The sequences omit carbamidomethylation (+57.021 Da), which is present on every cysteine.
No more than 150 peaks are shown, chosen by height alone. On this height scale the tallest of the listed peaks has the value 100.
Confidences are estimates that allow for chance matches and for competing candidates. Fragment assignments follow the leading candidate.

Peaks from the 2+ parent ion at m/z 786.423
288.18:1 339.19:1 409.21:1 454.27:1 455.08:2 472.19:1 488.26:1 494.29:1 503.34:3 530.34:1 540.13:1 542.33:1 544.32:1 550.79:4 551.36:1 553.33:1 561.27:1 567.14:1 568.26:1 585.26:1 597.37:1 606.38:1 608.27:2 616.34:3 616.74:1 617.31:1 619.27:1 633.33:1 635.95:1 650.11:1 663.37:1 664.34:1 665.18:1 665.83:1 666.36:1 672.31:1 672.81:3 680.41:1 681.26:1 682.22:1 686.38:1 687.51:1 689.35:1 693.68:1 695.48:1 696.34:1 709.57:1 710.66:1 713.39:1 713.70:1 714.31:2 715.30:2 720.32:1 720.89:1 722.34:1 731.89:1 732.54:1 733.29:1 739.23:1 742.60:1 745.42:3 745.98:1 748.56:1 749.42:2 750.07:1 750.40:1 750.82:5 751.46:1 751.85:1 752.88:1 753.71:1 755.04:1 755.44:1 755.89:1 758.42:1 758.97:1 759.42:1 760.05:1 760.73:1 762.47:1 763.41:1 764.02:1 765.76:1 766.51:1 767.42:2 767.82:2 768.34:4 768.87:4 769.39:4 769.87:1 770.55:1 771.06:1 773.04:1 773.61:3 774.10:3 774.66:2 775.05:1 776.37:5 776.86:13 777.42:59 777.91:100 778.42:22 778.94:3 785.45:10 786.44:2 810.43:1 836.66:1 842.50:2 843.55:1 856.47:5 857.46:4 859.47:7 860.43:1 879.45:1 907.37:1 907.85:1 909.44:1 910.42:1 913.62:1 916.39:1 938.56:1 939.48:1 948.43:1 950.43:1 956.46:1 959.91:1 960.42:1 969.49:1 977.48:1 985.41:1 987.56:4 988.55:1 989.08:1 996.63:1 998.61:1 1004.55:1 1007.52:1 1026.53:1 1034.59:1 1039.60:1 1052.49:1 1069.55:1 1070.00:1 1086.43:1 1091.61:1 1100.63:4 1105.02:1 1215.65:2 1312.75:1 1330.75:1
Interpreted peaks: 503.34 y4, 616.34 y5 +L, 745.42 y6 +E, 859.47 y7 +N, 987.56 y8 +K, 1100.63 y9 +L, 550.79 y9 2+, 777.91 precursor-H2O 2+, 860.43 y7 isotope, 988.55 y8 isotope
Candidate peptides:
- QLDDLKNELSQLR (confidence 0.99)
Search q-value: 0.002
Observed mass: 1570.831 Da

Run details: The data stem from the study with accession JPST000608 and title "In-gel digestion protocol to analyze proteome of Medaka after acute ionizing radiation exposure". Enzyme: trypsin. Fragment tolerance: 0.5 m/z.